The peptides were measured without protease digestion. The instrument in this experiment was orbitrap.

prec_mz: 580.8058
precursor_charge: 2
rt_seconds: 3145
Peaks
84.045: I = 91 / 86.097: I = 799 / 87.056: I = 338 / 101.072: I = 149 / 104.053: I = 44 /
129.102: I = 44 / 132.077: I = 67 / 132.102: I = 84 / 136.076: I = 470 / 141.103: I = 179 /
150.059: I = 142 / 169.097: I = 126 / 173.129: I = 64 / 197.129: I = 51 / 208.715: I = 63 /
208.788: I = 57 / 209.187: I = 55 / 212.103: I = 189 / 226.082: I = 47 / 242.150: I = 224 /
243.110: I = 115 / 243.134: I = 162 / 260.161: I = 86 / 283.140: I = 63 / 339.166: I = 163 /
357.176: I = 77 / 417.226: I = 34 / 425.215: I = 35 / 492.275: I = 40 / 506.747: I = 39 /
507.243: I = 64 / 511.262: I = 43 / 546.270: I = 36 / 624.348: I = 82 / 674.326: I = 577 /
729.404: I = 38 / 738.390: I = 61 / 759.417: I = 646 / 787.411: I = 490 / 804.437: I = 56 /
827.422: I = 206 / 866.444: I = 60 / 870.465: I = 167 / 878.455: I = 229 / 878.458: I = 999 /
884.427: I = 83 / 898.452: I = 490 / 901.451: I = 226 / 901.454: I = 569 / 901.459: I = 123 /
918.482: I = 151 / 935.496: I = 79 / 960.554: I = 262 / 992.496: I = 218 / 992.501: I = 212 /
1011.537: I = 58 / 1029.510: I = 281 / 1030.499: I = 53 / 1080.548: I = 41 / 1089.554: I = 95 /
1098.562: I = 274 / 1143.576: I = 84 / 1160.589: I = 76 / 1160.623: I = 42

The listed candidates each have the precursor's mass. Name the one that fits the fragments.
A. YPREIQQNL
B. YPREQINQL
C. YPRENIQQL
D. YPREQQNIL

B. b and y ions matched: 5 for A, 8 for B, 6 for C and 5 for D.

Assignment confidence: 0.99
What each peak is: E-H2O immonium 84.045, L/I immonium 86.097, N immonium 87.056, Q immonium 101.072, y1 132.102, Y immonium 136.076, y2-H2O 242.150, b2-H2O 243.110, y2-NH3 243.134, y2 260.161, y3-NH3 357.176, b3 417.226, b8-NH3^2+ 506.747, internal PREQ 511.262, b4 546.270, internal PREQI 624.348, b5 674.326, internal PREQIN 738.390, a6 759.417, b6 787.411, b7-NH3 884.427, b7 901.454, b8 1029.510